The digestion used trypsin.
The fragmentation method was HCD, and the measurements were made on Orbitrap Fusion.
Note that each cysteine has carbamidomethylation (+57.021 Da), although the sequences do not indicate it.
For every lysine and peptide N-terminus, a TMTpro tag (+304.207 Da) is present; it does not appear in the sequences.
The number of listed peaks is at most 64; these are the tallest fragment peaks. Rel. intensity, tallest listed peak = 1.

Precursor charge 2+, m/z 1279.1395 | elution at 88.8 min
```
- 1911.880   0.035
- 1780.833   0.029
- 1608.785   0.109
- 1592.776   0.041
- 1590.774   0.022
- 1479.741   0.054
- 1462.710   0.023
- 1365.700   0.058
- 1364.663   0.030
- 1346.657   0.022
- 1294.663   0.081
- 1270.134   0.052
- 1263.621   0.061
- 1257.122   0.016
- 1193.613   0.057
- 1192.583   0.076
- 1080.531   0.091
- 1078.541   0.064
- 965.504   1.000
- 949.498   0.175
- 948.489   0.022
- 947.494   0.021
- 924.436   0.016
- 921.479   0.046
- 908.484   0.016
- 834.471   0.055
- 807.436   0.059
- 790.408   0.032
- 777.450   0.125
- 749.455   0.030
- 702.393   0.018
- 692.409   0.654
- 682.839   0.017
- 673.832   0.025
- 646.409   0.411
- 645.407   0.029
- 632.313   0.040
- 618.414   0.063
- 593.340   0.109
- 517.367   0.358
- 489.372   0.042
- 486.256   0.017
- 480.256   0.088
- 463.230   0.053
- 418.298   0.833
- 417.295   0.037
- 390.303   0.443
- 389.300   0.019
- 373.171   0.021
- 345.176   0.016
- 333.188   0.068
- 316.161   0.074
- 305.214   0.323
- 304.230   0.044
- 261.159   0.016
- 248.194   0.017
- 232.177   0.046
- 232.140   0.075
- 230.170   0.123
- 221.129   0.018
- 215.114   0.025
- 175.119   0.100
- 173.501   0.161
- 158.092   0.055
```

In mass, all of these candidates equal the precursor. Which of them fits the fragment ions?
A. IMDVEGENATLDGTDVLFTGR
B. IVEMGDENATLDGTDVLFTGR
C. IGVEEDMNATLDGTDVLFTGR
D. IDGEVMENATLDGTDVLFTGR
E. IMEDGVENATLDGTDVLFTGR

B

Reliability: 0.99
Fragment ions: 158.09 [y1-NH3], 175.12 [y1], 215.11 [y2-NH3], 232.14 [y2], 261.16 [int LF], 305.21 [tag ion], 316.16 [y3-NH3], 333.19 [y3], 373.17 [int GTDV], 390.30 [a1], 418.30 [b1], 463.23 [y4-NH3], 480.26 [y4], 489.37 [a2], 517.37 [b2], 593.34 [y5], 618.41 [a3], 646.41 [b3], 692.41 [y6], 749.46 [a4], 777.45 [b4], 790.41 [y7-NH3], 807.44 [y7], 834.47 [b5], 908.48 [y8], 947.49 [y9-H2O], 949.50 [b6], 965.50 [y9], 1078.54 [b7], 1080.53 [y10], 1192.58 [b8], 1193.61 [y11], 1263.62 [b9], 1270.13 [precursor-H2O++], 1294.66 [y12], 1346.66 [b10-H2O], 1364.66 [b10], 1365.70 [y13], 1462.71 [y14-NH3], 1479.74 [y14], 1590.77 [y15-H2O], 1592.78 [b12], 1608.79 [y15], 1780.83 [y17], 1911.88 [y18]